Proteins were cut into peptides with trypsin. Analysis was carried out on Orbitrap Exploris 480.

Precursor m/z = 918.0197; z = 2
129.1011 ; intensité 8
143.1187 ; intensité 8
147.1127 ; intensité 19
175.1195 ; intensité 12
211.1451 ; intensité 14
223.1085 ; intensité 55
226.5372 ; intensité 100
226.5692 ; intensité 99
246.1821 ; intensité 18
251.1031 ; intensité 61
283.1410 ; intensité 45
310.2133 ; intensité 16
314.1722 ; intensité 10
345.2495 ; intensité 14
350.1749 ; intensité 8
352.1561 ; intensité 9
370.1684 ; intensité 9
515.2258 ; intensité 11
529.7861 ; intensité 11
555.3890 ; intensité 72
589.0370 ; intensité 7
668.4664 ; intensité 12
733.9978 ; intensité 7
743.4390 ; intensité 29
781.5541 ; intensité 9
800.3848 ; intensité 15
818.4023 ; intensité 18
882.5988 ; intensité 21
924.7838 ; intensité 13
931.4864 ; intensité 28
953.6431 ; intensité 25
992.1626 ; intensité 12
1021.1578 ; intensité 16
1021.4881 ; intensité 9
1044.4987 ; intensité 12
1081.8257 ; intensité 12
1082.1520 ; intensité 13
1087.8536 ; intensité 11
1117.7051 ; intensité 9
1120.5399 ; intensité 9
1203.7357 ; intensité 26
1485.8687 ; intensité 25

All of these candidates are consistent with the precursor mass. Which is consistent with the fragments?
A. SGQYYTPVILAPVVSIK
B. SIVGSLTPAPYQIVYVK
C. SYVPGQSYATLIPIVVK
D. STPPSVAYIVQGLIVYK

Selected: C, SYVPGQSYATLIPIVVK. In terms of matched b and y ions, the counts are 1 for A, 2 for B, 13 for C and 1 for D.

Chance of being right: 0.99
What each peak is:
m/z 129.1011: y1-H2O
m/z 147.1127: y1
m/z 211.1451: int. IP
m/z 223.1085: a2
m/z 246.1821: y2
m/z 251.1031: b2
m/z 283.1410: int. PGQ
m/z 310.2133: int. PIV
m/z 345.2495: y3
m/z 350.1749: b3
m/z 555.3890: y5
m/z 668.4664: y6
m/z 743.4390: y14^2
m/z 781.5541: y7
m/z 882.5988: y8
m/z 953.6431: y9
m/z 1203.7357: y11
m/z 1485.8687: y14